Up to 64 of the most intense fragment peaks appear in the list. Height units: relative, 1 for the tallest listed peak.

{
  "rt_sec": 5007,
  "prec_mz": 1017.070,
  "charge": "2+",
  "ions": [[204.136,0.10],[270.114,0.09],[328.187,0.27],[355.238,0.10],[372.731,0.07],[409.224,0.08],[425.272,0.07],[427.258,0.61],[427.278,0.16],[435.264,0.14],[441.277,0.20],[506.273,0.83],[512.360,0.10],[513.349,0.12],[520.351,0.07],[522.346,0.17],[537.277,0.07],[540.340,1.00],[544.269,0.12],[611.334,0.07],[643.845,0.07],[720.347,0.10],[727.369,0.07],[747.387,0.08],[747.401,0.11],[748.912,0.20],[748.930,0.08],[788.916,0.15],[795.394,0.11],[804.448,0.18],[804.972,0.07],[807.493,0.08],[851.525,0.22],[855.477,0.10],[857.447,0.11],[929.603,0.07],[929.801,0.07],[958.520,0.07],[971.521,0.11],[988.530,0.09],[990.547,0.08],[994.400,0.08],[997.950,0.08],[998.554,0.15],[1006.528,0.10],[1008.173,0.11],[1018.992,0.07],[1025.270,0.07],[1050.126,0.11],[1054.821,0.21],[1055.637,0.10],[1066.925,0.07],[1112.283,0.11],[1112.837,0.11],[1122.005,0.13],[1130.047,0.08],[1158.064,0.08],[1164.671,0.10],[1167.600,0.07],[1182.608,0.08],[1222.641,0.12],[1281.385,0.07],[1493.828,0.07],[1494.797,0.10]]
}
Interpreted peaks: 409.224 -> y3 +SFR; 506.273 -> y4 +P; 1182.608 -> y10; 1493.828 -> y13 +PLT; 747.401 -> y13^2+; 328.187 -> b3 +DLV; 427.258 -> b4 +V; 540.340 -> b5 +L; 851.525 -> b8 +PLT
Best candidate: DLVVLPLTITSDFIPSFR
Reliability: 0.60
Runners-up: other, 0.40
Observed mass: 2032.125 Da

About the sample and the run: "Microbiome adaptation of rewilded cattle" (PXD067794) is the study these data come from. Material from Bos taurus was analysed. Conditions of this sample: material: feces; setting: rewilded free-ranging herd, forest and coastal foraging; extract: microbial cell protein, in-gel tryptic digest. The digest was prepared with trypsin. Instrument for these spectra: timsTOF Pro.